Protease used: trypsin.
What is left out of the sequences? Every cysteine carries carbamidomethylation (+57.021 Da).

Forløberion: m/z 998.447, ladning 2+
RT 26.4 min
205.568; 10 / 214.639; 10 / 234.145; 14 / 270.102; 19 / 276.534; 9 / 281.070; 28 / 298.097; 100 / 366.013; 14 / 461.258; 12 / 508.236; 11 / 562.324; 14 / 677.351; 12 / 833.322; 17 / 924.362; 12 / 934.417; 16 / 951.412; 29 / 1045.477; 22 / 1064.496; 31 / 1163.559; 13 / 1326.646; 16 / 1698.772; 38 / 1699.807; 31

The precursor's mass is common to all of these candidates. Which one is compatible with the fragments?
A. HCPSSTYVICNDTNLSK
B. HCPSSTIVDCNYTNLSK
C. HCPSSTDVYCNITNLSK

A: HCPSSTYVICNDTNLSK.

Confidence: secure
Fragment annotation: 234.145: y2+, 270.102: a2+, 298.097: b2+, 562.324: y5+, 677.351: y6+, 833.322: b7+, 951.412: y8+, 1045.477: b9+, 1064.496: y9+, 1163.559: y10+, 1326.646: y11+, 1698.772: y15+